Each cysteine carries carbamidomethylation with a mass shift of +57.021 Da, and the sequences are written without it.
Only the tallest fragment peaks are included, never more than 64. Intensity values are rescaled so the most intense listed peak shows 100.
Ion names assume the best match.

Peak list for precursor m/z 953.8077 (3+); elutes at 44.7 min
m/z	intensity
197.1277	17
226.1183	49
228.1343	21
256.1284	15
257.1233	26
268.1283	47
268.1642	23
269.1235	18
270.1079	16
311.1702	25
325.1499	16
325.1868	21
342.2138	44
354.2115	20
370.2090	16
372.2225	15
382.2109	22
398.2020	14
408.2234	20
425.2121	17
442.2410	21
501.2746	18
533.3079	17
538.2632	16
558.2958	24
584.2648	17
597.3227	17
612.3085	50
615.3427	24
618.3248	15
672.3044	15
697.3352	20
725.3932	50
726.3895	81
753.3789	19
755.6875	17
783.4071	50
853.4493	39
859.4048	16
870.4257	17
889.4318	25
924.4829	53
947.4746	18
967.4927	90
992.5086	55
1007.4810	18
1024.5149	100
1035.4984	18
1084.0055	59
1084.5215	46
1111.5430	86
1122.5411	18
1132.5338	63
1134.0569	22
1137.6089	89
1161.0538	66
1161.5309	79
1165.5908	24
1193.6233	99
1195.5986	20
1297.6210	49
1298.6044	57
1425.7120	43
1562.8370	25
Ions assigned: -
Peptide call: unidentified

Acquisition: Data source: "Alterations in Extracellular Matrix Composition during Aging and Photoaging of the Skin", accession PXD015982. Sample conditions: organism: Homo sapiens; material: skin, hip; extract: insoluble ECM fraction (CNBr digest). Cleaved with trypsin. Acquisition was done on LTQ Orbitrap Velos.